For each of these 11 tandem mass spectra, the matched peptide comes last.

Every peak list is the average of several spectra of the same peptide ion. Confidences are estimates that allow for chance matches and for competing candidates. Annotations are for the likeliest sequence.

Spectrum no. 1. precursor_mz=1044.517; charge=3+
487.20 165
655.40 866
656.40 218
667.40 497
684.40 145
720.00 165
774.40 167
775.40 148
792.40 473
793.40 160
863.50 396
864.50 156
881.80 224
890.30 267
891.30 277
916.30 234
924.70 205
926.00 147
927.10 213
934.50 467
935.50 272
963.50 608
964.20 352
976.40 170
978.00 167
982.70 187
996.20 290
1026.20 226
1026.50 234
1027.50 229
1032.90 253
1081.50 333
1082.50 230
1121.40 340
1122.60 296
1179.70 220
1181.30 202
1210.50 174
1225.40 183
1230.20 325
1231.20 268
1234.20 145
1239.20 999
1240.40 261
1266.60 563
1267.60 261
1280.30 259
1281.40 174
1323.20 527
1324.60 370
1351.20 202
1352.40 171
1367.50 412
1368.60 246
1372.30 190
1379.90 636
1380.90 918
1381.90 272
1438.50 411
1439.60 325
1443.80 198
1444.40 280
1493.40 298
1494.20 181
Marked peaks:
ion	m/z
y6	655.40
y7	792.40
y8	863.50
y9	934.50
y10	1081.50
y12	1266.60
y13	1367.50
y13 2+	684.40
y14	1438.50
y14 2+	720.00
y17 2+	891.30
y21 2+	1121.40
y25 2+	1380.90
y26 3+	963.50
y27 3+	982.70
b7	890.30
b9	1181.30
b10	1280.30
b18 2+	1026.20
b22 2+	1239.20
b25 2+	1379.90
b26 2+	1443.80
b27 2+	1493.40
y7-H2O	774.40
b22-H2O 2+	1230.20
y4 or b4	487.20
y24 2+ or b24 2+	1323.20
y6 isotope	656.40
y7 isotope	793.40
y8 isotope	864.50
y9 isotope	935.50
y10 isotope	1082.50
y12 isotope	1267.60
b10 isotope	1281.40
y13 isotope	1368.60
y14 isotope	1439.60
Potential peptides:
* WGKDC(+57.02)QDYQVATQIATGQFAAHPAIQVK [99%]
Theoretical neutral mass: 3130.5295 Da | Residues the ladder does not order: D4-D7, Y8-Q9, T12-I14, G17-Q18, P23-I25

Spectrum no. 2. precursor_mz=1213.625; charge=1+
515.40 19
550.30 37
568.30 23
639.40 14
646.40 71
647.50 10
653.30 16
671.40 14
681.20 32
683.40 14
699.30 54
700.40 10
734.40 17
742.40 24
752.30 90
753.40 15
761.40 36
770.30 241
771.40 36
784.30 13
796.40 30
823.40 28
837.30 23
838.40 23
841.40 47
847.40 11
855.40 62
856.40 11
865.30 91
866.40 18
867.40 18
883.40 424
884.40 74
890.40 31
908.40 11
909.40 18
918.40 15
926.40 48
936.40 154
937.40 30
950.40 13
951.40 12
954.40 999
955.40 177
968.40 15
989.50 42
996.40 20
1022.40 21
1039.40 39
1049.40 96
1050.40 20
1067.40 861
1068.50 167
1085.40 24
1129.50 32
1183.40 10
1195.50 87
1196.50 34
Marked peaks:
ion	m/z
y6	646.40
y7	761.40
y8	890.40
y9	989.50
b7	770.30
b8	883.40
b9	954.40
b10	1067.40
b6-H2O	681.20
b7-H2O	752.30
b8-H2O	865.30
b9-H2O	936.40
b10-H2O	1049.40
prec-H2O	1195.50
y6 isotope	647.50
b7-H2O isotope	753.40
b7 isotope	771.40
b8 isotope	884.40
b9-H2O isotope	937.40
b9 isotope	955.40
b10-H2O isotope	1050.40
b10 isotope	1068.50
Potential peptides:
* SHVEDMALALK [99%]
Theoretical neutral mass: 1212.6173 Da | Residues the ladder does not order: S1-H2, M6-A7

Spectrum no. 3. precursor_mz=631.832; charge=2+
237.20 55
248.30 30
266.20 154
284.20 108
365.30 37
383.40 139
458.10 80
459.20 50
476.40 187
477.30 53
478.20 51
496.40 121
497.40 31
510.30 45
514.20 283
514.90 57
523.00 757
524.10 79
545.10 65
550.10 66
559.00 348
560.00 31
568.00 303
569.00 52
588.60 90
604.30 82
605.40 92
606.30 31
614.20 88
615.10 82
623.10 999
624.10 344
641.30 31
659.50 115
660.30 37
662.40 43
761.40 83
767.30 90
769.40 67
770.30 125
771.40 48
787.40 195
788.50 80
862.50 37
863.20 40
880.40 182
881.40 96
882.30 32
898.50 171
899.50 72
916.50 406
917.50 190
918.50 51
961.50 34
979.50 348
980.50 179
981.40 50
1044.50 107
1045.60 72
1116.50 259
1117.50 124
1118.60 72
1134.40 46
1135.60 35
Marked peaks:
ion	m/z
y2	284.20
y3	383.40
y4	496.40
y5	659.50
y6	787.40
y7	916.50
y8	1044.50
y8 2+	523.00
y9 2+	588.60
b4	476.40
b5	604.30
b6	767.30
b7	880.40
b8	979.50
b9	1116.50
b9 2+	559.00
y2-H2O	266.20
y3-H2O	365.30
y6-H2O	769.40
y7-H2O	898.50
b4-H2O	458.10
b7-H2O	862.50
b8-H2O	961.50
prec-H2O 2+	623.10
b4 isotope	477.30
y4 isotope	497.40
y6 isotope	788.50
b7 isotope	881.40
y7 isotope	917.50
b8 isotope	980.50
y8 isotope	1045.60
b9 isotope	1117.50
Potential peptides:
* SMKEQYIVHK [99%]
Theoretical neutral mass: 1261.6489 Da | Residues the ladder does not order: none

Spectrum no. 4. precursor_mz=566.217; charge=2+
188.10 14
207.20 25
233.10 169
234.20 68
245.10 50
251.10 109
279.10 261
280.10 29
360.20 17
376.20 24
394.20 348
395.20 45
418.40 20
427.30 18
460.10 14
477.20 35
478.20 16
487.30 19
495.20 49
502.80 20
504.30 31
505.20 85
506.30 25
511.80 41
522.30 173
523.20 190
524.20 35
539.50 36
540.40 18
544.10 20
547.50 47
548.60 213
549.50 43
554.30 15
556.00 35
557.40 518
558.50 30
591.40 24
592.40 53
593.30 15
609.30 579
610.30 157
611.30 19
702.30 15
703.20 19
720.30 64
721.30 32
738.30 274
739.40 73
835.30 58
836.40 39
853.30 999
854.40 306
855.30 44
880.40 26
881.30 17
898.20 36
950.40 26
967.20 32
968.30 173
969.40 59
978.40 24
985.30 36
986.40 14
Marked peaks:
ion	m/z
y2	234.20
y4	522.30
y5	609.30
y7	853.30
b2	279.10
b4	523.20
b7	898.20
b8	985.30
y4-H2O	504.30
y7-H2O	835.30
y8-H2O	950.40
b7-H2O	880.40
a2	251.10
a4	495.20
y3 or b3	394.20
b4-H2O or y4-NH3	505.20
y6 or b6	738.30
y8 or b8-NH3	968.30
prec-H2O 2+	557.40
b4 isotope	524.20
y7 isotope	854.40
b8 isotope	986.40
Potential peptides:
* YDDESQC(+57.02)SK [99%]
Theoretical neutral mass: 1130.4186 Da | Residues the ladder does not order: Y1-D2, D3-E4, Q6-C7

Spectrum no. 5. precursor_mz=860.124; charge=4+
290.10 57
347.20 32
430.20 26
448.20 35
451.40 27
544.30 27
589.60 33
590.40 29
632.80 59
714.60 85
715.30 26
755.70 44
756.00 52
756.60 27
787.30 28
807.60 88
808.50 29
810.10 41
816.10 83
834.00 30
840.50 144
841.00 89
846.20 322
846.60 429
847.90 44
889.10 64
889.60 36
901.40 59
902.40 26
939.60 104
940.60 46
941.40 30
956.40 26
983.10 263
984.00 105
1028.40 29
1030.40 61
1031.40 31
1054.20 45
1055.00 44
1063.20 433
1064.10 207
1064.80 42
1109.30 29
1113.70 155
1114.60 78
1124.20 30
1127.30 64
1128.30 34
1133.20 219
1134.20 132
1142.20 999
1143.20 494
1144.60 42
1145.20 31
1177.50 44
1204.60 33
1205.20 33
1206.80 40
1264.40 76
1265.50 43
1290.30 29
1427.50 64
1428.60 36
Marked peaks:
ion	m/z
y4	544.30
y6	787.30
y7	901.40
y8	1030.40
y9	1177.50
y10	1264.40
y10 2+	632.80
y11	1427.50
y11 2+	714.60
y13 2+	807.60
y16 2+	983.10
y17 2+	1063.20
y18 2+	1113.70
y19 2+	1142.20
b18 2+	956.40
b22 2+	1204.60
y19-H2O 2+	1133.20
y15 2+ or y23 3+	939.60
y7 isotope	902.40
y8 isotope	1031.40
y10 isotope	1265.50
y11 isotope	1428.60
Potential peptides:
* SAAPVPVPFC(+57.02)EGTC(+57.02)STYSVYSFENNEMEHK [99%]
Theoretical neutral mass: 3436.4686 Da | Residues the ladder does not order: S1-E11, S15-Y17, N25-E26, M27-K30

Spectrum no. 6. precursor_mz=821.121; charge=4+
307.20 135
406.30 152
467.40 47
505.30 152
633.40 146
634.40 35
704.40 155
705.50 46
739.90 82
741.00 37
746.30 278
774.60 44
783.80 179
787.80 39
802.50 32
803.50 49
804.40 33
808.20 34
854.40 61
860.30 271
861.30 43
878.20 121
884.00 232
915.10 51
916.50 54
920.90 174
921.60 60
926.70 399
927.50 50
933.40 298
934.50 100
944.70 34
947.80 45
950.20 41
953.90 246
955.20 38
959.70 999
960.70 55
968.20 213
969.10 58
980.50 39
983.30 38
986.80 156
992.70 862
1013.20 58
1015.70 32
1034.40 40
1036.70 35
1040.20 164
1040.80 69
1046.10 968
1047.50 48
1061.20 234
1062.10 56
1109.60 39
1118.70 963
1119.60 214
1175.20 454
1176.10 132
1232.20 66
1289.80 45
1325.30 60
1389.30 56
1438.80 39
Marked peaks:
ion	m/z
y2	307.20
y3	406.30
y4	505.30
y5	633.40
y6	704.40
y8	933.40
y8 2+	467.40
b16 2+	968.20
b17 2+	1061.20
b18 2+	1118.70
b18 3+	746.30
b19 2+	1175.20
b19 3+	783.80
b20 2+	1232.20
b21 2+	1289.80
b21 3+	860.30
b22 2+	1325.30
b22 3+	884.00
b23 2+	1389.30
b23 3+	926.70
b24 2+	1438.80
b24 3+	959.70
b25 3+	992.70
b26 3+	1046.10
y8-NH3	916.50
b18-H2O 2+	1109.60
y5 isotope	634.40
y6 isotope	705.50
y8 isotope	934.50
Potential peptides:
* VEVLHEEQWGSVC(+57.02)HDEWDINDAQVVC(+57.02)K [90%]
Theoretical neutral mass: 3280.4554 Da | Residues the ladder does not order: V1-E16

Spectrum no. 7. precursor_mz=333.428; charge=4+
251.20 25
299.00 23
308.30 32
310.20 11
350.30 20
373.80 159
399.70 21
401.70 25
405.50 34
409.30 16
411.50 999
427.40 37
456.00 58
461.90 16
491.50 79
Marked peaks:
ion	m/z
y7 2+	427.40
y8 2+	456.00
y9 2+	491.50
y10 3+	373.80
y11 3+	411.50
Potential peptides:
* VIHAGGYSHVYK [99%]
Theoretical neutral mass: 1329.6830 Da | Residues the ladder does not order: G6-K12

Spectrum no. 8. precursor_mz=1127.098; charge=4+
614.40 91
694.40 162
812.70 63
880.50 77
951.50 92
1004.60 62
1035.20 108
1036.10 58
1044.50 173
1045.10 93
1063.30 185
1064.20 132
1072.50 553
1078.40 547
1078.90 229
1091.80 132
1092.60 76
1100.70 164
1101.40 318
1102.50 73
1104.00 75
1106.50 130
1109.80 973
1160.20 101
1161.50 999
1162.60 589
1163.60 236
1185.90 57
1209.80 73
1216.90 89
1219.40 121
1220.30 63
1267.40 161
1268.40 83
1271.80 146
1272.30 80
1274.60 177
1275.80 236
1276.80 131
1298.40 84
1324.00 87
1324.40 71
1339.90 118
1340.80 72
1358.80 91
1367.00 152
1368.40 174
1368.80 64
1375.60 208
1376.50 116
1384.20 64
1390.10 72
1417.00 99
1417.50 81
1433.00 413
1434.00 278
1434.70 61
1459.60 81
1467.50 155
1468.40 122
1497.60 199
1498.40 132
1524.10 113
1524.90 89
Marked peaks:
ion	m/z
y6	694.40
y8	880.50
y9	951.50
y11	1161.50
y12	1274.60
y13	1375.60
y20 2+	1091.80
y21 2+	1160.20
y26 2+	1417.00
y27 2+	1467.50
b8	1004.60
b12	1459.60
b21 2+	1219.40
b22 2+	1275.80
b23 2+	1339.90
b25 2+	1433.00
y23 2+ or b22-NH3 2+	1267.40
y13 isotope	1376.50
Potential peptides:
* IRNDDLNYIQTLLTVSLTLHLLQADEHTLPIAADLMTSSR [99%]
Theoretical neutral mass: 4504.3636 Da | Residues the ladder does not order: I1-Y8, I9-L12, V15-L19, A24-D25, E26-H27, P30-I31, A33-D34, L35-R40

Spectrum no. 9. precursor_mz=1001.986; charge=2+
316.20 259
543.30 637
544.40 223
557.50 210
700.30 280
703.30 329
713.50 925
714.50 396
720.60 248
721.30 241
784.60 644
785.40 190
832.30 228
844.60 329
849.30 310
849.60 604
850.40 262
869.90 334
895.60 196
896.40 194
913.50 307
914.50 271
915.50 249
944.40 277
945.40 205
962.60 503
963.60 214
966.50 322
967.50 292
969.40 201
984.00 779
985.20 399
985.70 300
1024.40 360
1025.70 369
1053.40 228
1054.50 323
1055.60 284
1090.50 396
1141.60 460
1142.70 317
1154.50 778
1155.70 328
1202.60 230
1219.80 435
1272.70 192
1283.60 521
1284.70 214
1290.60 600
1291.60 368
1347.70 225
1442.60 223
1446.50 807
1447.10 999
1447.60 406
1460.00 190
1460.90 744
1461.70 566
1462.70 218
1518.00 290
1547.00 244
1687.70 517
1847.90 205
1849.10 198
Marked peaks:
ion	m/z
y5	543.30
y7	713.50
y8	784.60
y9	913.50
y11	1154.50
y12	1283.60
y13	1446.50
b5	557.50
b6	720.60
b7	849.60
b8	962.60
b9	1090.50
b10	1219.80
b11	1290.60
b12	1347.70
b13	1460.90
b14	1518.00
b16	1687.70
b16 2+	844.60
b17	1847.90
y9-H2O	895.60
b7-NH3	832.30
b8-H2O	944.40
b10-NH3	1202.60
b11-H2O	1272.70
y2 or a3	316.20
y5 isotope	544.40
y7 isotope	714.50
y8 isotope	785.40
b7 isotope	850.40
b8 isotope	963.60
y11 isotope	1155.70
y12 isotope	1284.70
b11 isotope	1291.60
b17 isotope	1849.10
Potential peptides:
* KSQNVYELQEAGIGGIC(+57.02)H [99%]
Theoretical neutral mass: 2001.9578 Da | Residues the ladder does not order: K1-V5, G15-I16

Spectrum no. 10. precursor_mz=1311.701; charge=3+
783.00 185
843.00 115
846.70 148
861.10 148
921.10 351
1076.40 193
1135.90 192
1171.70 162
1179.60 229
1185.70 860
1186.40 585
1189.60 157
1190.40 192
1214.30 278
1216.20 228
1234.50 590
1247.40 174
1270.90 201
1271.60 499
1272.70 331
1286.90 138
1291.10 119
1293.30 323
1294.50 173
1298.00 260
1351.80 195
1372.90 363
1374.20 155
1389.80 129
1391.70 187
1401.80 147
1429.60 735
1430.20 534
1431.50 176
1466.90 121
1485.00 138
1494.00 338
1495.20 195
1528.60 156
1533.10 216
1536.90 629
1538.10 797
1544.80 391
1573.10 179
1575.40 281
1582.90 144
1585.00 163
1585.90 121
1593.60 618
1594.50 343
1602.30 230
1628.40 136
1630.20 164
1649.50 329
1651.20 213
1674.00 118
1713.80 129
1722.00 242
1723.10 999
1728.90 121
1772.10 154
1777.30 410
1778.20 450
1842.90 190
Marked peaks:
ion	m/z
y8	846.70
y17 2+	921.10
y22 2+	1135.90
y25 2+	1271.60
y27 2+	1372.90
y28 2+	1429.60
y30 2+	1536.90
y31 2+	1593.60
y34 2+	1728.90
y35 2+	1777.30
y35 3+	1185.70
y36 3+	1234.50
b10	1076.40
b11	1189.60
b13	1391.70
b17 2+	861.10
b28 2+	1430.20
b30 2+	1544.80
b31 2+	1573.10
b35 2+	1772.10
b26-H2O 2+	1286.90
Potential peptides:
* TMFPSAIISKLMANSAGSVADLVEVGIRVEGLADVIMK [90%]
Theoretical neutral mass: 3932.0825 Da | Residues the ladder does not order: T1-M2, S5-I7, S9-K10, M12-A13, N14-A16, S18-D21, L22-R28, V29-E30, L32-V35, I36-K38

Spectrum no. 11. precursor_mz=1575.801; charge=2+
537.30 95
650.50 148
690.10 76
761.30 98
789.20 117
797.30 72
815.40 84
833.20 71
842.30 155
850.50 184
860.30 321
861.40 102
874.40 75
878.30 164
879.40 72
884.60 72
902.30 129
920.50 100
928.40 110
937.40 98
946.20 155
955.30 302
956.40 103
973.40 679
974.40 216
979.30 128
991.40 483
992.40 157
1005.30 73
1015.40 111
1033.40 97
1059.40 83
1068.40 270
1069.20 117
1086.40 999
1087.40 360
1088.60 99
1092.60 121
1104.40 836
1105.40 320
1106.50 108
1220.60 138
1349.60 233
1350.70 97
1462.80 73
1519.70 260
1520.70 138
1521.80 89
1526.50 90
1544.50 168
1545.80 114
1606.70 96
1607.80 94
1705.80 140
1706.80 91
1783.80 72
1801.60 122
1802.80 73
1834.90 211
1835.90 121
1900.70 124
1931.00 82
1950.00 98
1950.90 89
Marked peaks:
ion	m/z
y4	537.30
y7	850.50
y8	979.30
y9	1092.60
y10	1220.60
y11	1349.60
y12	1462.80
y13	1519.70
y14	1606.70
y15	1705.80
y16	1834.90
y17	1950.00
b9	878.30
b10	991.40
b11	1104.40
b19	1931.00
b8-H2O	761.30
b9-H2O	860.30
b10-H2O	973.40
b11-H2O	1086.40
b18-H2O	1783.80
b9-H2O isotope	861.40
b9 isotope	879.40
b10-H2O isotope	974.40
b10 isotope	992.40
b11-H2O isotope	1087.40
b11 isotope	1105.40
y11 isotope	1350.70
y13 isotope	1520.70
y14 isotope	1607.80
y15 isotope	1706.80
y16 isotope	1835.90
y17 isotope	1950.90
Potential peptides:
* ASGTMSMLVLLPDEVSGLEQLESIINFEK [99%]
Theoretical neutral mass: 3149.5876 Da | Residues the ladder does not order: A1-V9, S23-I25, N26-K29

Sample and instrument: organism=Gallus gallus. Acquired with CID fragmentation. MS2 resolution: low (0.5 m/z tolerance).